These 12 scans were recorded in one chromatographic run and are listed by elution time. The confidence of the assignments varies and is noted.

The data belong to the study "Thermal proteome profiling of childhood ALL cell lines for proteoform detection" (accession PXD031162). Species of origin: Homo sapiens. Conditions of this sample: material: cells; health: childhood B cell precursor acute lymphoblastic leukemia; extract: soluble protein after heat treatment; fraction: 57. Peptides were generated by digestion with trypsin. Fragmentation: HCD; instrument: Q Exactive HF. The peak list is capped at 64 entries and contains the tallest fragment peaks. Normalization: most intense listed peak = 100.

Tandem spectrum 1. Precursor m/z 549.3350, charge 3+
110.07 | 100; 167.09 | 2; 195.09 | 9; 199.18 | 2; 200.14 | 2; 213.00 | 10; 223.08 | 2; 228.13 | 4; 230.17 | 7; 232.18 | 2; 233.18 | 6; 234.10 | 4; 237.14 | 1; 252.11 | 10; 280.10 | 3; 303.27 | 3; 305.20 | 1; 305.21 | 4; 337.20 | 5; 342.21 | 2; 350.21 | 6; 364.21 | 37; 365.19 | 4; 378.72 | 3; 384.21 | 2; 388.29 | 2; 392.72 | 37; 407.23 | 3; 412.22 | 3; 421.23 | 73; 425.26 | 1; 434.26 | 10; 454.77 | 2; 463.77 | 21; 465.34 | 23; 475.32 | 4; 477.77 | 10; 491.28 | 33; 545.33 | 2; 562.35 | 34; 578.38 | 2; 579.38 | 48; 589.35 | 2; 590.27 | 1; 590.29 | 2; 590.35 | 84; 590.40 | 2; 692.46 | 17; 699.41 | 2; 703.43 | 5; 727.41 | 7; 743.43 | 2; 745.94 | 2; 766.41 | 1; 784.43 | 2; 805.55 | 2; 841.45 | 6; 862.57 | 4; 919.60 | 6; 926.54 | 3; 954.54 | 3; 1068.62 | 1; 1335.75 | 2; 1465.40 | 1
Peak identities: y_2 579.38 | y_3 692.46 | y_4 805.55 | y_5 862.57 | b_7 784.43 | b_7++ 392.72 | b_8 841.45 | b_8++ 421.23 | b_9 954.54 | b_9++ 477.77 | y_2-NH3 562.35 | b_7-H2O 766.41 | b_8-H2O++ 412.22 | b_11-H2O++ 589.35 | a_9 926.54 | cleaved tag 305.21
Hits:
1) GLSELRQGLLQK(+304.21) 0.30

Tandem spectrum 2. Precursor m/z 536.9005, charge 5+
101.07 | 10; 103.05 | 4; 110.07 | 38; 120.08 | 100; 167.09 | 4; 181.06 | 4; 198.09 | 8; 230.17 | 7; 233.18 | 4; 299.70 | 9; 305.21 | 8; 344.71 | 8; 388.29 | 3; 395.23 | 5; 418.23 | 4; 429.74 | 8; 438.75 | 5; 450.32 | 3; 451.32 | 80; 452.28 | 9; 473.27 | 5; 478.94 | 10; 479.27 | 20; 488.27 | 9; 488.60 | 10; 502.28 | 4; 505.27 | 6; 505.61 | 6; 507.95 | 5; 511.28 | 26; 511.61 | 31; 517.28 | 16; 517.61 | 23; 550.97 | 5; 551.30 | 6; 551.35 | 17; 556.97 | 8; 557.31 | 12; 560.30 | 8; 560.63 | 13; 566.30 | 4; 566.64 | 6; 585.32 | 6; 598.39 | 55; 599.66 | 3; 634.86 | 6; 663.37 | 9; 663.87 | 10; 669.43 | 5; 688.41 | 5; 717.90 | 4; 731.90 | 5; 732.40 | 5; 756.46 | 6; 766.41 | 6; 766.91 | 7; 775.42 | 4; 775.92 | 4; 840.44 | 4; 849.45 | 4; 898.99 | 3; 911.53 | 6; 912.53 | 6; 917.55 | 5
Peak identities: y_1 451.32 | y_2 598.39 | y_2++ 299.70 | y_3 669.43 | y_4 756.46 | b_1 452.28 | b_2 551.35 | b_3 688.41 | b_3++ 344.71 | b_4++ 395.23 | b_5++ 438.75 | b_8++ 585.32 | b_9++ 634.86 | b_10++ 663.37 | b_11++ 731.90 | b_11+++ 488.27 | b_12++ 775.42 | b_12+++ 517.28 | b_13+++ 566.30 | y_12-NH3++ 775.92 | b_5-H2O++ 429.74 | b_12-H2O++ 766.41 | immonium Q 101.07 | immonium H 110.07 | immonium F 120.08 | cleaved tag 305.21 | b_11+++ isotope 488.60 | b_12+++ isotope 517.61 | b_13+++ isotope 566.64 | b_10++ isotope 663.87 | b_11++ isotope 732.40 | b_12-H2O++ isotope 766.91
Hits:
1) (+304.21)-FVHTSVHGVGHSFVQSAFK(+304.21) as its M+1 isotope 0.99
Backbone bonds with an ion: 15 of 18
Protein: Phosphopentomutase (PGM2, Q96G03)

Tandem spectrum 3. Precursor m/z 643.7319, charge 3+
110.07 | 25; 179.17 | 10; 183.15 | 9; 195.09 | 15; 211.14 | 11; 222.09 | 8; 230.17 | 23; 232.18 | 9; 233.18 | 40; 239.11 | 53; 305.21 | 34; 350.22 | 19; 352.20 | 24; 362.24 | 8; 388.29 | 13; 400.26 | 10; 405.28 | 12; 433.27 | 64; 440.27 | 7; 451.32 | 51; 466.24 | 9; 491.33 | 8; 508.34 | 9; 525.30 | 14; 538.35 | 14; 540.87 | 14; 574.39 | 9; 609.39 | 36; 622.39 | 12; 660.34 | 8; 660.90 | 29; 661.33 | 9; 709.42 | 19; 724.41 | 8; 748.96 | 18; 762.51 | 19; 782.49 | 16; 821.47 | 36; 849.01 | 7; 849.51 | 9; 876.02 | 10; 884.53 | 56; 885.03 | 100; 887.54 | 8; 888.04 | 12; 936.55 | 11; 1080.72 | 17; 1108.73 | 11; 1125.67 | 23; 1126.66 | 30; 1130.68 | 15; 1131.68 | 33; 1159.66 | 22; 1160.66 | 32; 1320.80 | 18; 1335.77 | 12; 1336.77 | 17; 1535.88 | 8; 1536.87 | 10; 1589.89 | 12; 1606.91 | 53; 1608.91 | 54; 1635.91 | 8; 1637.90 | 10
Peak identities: y_1 451.32 | y_2 538.35 | y_3 609.39 | y_4 724.41 | y_5 821.47 | y_8 1130.68 | y_11++ 748.96 | b_1 433.27 | b_4++ 400.26 | b_7 1108.73 | b_9 1320.80 | b_9++ 660.90 | b_4-NH3 782.49 | b_5-NH3++ 440.27 | a_1 405.28 | a_7 1080.72 | cleaved tag 305.21
Hits:
1) (+304.21)-QPLRPLVPDASK(+304.21) 0.99
Precursor mass error: +1.8 ppm
Backbone bonds with an ion: 7 of 11
Protein: PDZ and LIM domain protein 7 (PDLIM7, Q9NR12)
Termini: one end was not made by the enzyme

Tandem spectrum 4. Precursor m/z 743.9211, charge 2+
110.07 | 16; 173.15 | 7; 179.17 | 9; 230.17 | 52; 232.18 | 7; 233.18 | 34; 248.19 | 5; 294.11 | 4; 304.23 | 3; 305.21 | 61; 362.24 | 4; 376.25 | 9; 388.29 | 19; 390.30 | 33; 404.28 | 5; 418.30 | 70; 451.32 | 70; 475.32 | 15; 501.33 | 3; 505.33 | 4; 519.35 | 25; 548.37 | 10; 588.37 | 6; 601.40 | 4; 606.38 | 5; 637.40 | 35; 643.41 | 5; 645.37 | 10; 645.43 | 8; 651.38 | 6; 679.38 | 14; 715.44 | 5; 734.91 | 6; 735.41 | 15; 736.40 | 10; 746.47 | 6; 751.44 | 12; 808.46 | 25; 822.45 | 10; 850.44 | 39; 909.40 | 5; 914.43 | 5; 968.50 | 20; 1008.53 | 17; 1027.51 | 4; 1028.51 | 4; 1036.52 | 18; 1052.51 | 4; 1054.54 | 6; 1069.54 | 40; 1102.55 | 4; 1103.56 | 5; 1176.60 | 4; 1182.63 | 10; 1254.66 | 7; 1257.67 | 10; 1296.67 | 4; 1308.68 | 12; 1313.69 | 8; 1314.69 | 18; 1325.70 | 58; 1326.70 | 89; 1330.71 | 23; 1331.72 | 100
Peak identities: y_1 451.32 | y_2 637.40 | y_3 751.44 | y_4 808.46 | y_5 968.50 | y_6 1069.54 | b_1 418.30 | b_2 519.35 | b_3 679.38 | b_4 736.40 | b_5 850.44 | b_6 1036.52 | y_6-NH3 1052.51 | b_2-H2O 501.33 | a_1 390.30 | a_3 651.38 | a_5 822.45 | a_6 1008.53 | precursor-H2O++ 734.91 | precursor-NH3++ 735.41 | cleaved tag 305.21
Hits:
1) (+304.21)-LTC(+57.02)GNWK(+304.21) 0.99
Precursor mass error: +1.2 ppm
Backbone bonds with an ion: 6 of 6
Protein: Elongator complex protein 1 (ELP1, O95163)
Termini: one end was not made by the enzyme

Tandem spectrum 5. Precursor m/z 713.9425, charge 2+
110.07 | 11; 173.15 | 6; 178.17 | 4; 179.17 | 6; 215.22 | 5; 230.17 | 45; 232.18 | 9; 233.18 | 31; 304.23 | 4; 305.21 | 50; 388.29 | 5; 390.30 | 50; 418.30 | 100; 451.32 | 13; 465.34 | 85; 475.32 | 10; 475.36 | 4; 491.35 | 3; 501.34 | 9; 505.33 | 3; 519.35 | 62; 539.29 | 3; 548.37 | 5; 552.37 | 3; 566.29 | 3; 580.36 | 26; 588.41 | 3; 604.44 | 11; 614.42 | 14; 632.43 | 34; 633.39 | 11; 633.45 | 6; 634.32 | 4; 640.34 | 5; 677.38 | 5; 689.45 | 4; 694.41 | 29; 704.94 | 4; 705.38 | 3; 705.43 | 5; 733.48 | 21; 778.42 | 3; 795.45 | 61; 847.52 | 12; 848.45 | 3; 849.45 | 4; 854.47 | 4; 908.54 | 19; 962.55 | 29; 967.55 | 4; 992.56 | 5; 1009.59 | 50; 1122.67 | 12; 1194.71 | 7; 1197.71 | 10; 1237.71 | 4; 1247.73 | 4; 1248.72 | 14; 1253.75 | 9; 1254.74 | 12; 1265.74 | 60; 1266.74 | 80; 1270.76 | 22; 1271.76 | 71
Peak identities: -
Hits: unknown

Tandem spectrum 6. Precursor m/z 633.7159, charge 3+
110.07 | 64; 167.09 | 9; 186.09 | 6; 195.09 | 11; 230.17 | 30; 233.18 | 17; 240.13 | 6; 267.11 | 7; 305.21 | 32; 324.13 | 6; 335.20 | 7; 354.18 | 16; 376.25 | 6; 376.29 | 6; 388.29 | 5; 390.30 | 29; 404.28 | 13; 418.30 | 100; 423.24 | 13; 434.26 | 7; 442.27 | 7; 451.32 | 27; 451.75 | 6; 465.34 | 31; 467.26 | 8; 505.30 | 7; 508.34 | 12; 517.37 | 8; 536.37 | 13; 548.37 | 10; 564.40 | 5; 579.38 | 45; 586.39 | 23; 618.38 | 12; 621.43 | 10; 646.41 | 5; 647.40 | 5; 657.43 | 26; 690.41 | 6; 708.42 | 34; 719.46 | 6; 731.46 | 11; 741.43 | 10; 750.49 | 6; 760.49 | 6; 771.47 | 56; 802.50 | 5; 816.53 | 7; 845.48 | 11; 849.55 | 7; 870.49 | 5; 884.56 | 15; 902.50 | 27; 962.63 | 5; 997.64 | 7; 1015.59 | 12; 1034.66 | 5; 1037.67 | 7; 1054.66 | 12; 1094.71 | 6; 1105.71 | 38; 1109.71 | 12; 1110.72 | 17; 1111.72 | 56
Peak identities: -
Hits: no reliable match

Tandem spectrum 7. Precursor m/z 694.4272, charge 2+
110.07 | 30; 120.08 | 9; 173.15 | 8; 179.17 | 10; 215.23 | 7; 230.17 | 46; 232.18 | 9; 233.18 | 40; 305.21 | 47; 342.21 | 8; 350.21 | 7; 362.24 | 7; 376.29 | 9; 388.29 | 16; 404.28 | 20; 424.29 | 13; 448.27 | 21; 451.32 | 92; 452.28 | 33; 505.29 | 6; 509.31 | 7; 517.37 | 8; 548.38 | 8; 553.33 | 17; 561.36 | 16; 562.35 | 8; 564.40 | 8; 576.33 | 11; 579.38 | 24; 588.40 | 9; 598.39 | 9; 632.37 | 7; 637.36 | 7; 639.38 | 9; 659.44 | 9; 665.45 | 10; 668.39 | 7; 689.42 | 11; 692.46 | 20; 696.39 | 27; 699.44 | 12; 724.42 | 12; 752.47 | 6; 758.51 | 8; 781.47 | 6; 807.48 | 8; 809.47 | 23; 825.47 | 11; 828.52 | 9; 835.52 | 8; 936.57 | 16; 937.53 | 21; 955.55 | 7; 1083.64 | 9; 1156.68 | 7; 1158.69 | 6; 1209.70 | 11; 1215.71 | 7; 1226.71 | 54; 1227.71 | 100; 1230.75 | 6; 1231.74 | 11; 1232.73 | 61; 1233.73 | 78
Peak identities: y_1 451.32 | y_2 598.39 | y_3 699.44 | b_1 362.24 | b_2 505.29 | b_3 576.33 | b_4 689.42 | b_6 937.53 | immonium F 120.08 | cleaved tag 305.21
Hits:
1) (+304.21)-GE(+14.02)AITFK(+304.21) 0.85
Precursor mass error: +2.2 ppm
Backbone bonds with an ion: 6 of 6
Protein: Ceramide transfer protein (CERT1, Q9Y5P4)

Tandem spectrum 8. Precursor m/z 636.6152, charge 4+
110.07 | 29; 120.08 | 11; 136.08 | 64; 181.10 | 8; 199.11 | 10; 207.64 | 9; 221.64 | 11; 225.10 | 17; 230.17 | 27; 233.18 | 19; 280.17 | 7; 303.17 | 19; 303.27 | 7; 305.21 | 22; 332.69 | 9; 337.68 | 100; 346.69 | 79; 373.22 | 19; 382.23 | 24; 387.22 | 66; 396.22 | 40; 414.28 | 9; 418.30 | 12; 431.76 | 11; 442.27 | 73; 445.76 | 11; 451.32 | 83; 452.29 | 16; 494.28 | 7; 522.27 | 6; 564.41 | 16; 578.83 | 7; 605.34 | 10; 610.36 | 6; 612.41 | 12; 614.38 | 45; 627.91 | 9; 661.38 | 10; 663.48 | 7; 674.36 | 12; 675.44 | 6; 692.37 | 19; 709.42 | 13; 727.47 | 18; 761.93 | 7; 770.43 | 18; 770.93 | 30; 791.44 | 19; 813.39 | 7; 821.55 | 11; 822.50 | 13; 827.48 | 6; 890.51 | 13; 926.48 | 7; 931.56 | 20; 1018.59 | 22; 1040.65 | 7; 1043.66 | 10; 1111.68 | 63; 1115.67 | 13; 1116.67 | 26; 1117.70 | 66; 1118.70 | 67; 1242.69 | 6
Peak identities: y_1 451.32 | y_2 614.38 | y_3 727.47 | y_5 931.56 | y_6 1018.59 | y_8 1242.69 | y_11++ 770.43 | b_1 442.27 | b_1++ 221.64 | b_2 605.34 | b_2++ 303.17 | b_3 692.37 | b_3++ 346.69 | b_4 791.44 | b_4++ 396.22 | b_5 890.51 | b_5++ 445.76 | b_3-H2O 674.36 | b_3-H2O++ 337.68 | b_4-H2O++ 387.22 | a_1 414.28 | internal PT-H2O 181.10 | internal PT 199.11 | internal SH 225.10 | internal PTVSH 522.27 | immonium H 110.07 | immonium F 120.08 | immonium Y 136.08 | cleaved tag 305.21 | y_11++ isotope 770.93
Hits:
1) (+304.21)-HYSVVLPTVSHSGFLYK(+304.21) as its M+1 isotope 0.99
Backbone bonds with an ion: 12 of 16
Protein: Arf-GAP with Rho-GAP domain, ANK repeat and PH domain-containing protein 1 (ARAP1, Q96P48)

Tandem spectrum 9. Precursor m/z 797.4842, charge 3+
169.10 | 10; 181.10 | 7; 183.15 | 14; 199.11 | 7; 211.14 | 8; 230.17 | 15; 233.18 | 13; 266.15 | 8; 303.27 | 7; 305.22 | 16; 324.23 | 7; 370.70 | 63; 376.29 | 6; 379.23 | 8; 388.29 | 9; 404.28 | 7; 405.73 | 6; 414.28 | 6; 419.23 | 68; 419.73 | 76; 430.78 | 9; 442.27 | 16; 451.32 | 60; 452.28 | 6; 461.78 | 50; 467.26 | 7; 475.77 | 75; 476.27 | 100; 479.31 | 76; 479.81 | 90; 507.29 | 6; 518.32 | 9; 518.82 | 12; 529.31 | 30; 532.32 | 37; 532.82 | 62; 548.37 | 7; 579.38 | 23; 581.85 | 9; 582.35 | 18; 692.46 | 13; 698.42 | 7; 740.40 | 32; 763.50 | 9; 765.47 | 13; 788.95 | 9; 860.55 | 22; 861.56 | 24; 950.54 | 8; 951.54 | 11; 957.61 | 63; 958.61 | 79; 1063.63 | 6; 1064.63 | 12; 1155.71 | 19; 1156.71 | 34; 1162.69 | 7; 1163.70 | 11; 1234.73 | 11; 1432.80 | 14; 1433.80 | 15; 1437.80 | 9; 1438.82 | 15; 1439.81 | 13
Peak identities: y_1 451.32 | y_2 579.38 | y_3 692.46 | y_4 763.50 | y_5 860.55 | y_5++ 430.78 | y_6 957.61 | y_6++ 479.31 | y_8 1155.71 | b_1 442.27 | b_2 529.31 | b_4 740.40 | b_4++ 370.70 | b_5++ 419.23 | b_6 950.54 | b_6++ 475.77 | b_7 1063.63 | b_7++ 532.32 | b_8 1162.69 | b_8++ 581.85 | b_6-NH3++ 467.26 | a_1 414.28 | internal AP 169.10 | internal PT-H2O 181.10 | internal PL-CO 183.15 | internal PT 199.11 | internal PL 211.14 | internal PPA 266.15 | internal PLL 324.23 | internal PPAL 379.23 | internal PPALQ 507.29 | cleaved tag 305.22 | b_5++ isotope 419.73 | b_6++ isotope 476.27 | y_6++ isotope 479.81 | b_7++ isotope 532.82 | b_8++ isotope 582.35 | y_5 isotope 861.56 | b_6 isotope 951.54 | y_6 isotope 958.61 | b_7 isotope 1064.63 | y_8 isotope 1156.71 | b_8 isotope 1163.70
Hits:
1) (+304.21)-HSPNPLLVAPTPPALQK(+304.21) as its M+2 isotope 0.99
Backbone bonds with an ion: 14 of 16
Protein: Histone-lysine N-methyltransferase, H3 lysine-79 specific (DOT1L, Q8TEK3)

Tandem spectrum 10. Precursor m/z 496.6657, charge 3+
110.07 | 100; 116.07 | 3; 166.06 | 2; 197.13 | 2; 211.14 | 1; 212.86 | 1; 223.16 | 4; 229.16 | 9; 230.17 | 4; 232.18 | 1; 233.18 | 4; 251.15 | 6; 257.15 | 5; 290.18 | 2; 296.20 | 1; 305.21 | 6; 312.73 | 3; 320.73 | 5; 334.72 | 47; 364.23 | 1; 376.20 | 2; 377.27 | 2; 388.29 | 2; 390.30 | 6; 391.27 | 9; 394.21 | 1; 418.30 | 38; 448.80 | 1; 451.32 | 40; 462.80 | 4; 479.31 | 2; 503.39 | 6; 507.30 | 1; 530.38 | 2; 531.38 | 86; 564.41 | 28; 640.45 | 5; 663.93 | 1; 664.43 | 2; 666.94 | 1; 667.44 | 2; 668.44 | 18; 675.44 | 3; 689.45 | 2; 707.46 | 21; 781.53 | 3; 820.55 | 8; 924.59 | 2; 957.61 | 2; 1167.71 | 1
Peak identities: y_1 451.32 | y_2 564.41 | y_5 957.61 | y_5++ 479.31 | b_1 418.30 | b_2 531.38 | b_5 924.59 | b_5++ 462.80 | a_1 390.30 | a_2 503.39 | internal HL-CO 223.16 | internal IE(+14.02)-CO 229.16 | internal HL 251.15 | internal IE(+14.02) 257.15 | internal IE(+14.02)H-H2O 376.20 | internal IE(+14.02)H 394.21 | immonium H 110.07 | cleaved tag 305.21
Hits:
1) (+304.21)-IIIE(+14.02)HLK(+304.21) 0.75

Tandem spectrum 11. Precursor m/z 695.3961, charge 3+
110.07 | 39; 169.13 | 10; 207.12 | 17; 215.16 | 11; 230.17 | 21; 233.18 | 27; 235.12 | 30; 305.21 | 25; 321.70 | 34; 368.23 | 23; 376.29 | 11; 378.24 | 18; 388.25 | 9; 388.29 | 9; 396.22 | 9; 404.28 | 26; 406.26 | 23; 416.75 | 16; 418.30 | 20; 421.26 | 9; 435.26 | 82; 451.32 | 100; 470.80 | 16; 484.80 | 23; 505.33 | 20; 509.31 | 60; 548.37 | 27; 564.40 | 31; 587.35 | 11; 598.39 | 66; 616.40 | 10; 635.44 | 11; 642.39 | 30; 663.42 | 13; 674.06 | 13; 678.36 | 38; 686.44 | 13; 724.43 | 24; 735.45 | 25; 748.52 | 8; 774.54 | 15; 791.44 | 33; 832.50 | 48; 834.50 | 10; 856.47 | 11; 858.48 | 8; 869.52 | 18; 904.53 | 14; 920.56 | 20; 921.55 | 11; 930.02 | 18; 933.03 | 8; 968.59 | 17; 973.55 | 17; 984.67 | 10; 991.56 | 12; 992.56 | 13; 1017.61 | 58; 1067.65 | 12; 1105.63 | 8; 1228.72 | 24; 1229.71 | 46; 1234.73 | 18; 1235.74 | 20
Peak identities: y_1 451.32 | y_2 598.39 | y_3 735.45 | y_3++ 368.23 | y_4 832.50 | y_4++ 416.75 | b_1 404.28 | b_4 678.36 | b_5 791.44 | b_6 904.53 | b_7 991.56 | b_7-H2O 973.55 | a_1 376.29 | immonium H 110.07 | cleaved tag 305.21 | b_7 isotope 992.56
Hits:
1) (+304.21)-VGGC(+57.02)LLSLM(+15.99)PHFK(+304.21) as its M+1 isotope 0.99
Backbone bonds with an ion: 9 of 12
Protein: Rho guanine nucleotide exchange factor 6 (ARHGEF6, Q15052)

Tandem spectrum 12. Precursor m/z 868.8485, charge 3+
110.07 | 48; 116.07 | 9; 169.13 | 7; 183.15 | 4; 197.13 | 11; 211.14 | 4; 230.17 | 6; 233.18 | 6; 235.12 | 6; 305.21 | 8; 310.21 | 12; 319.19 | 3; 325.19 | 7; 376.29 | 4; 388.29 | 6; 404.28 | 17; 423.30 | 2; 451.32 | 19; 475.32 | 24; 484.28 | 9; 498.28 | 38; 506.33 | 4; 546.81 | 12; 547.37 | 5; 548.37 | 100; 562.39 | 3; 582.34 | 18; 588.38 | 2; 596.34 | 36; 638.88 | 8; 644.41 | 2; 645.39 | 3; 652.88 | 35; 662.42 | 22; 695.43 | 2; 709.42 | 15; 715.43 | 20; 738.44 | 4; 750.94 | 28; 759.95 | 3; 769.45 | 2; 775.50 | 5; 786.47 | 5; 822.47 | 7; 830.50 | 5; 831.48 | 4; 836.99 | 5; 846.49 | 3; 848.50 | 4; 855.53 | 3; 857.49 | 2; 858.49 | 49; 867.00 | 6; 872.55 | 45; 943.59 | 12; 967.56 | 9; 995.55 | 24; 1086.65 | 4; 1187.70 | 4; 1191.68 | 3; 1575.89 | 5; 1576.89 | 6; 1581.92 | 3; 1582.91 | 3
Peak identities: y_1 451.32 | y_2 548.37 | y_3 662.42 | y_4 775.50 | y_5 872.55 | y_6 943.59 | y_7 1086.65 | y_8 1187.70 | b_1 404.28 | b_2 475.32 | b_4 715.43 | b_8 1191.68 | b_8++ 596.34 | b_9++ 652.88 | b_10++ 709.42 | b_11++ 759.95 | b_12++ 831.48 | b_13++ 867.00 | y_3-H2O 644.41 | y_3-NH3 645.39 | y_5-NH3 855.53 | b_11-H2O++ 750.94 | b_12-H2O++ 822.47 | a_1 376.29 | internal PI-CO 183.15 | internal PI 211.14 | internal HP 235.12 | internal PLN 325.19 | immonium H 110.07 | cleaved tag 305.21
Hits:
1) (+304.21)-VAPE(+14.02)EHPILLTE(+14.02)APLNPK(+304.21) 0.75
2) (+304.21)-VAPE(+14.02)E(+14.02)HPILLTEAPLNPK(+304.21) 0.10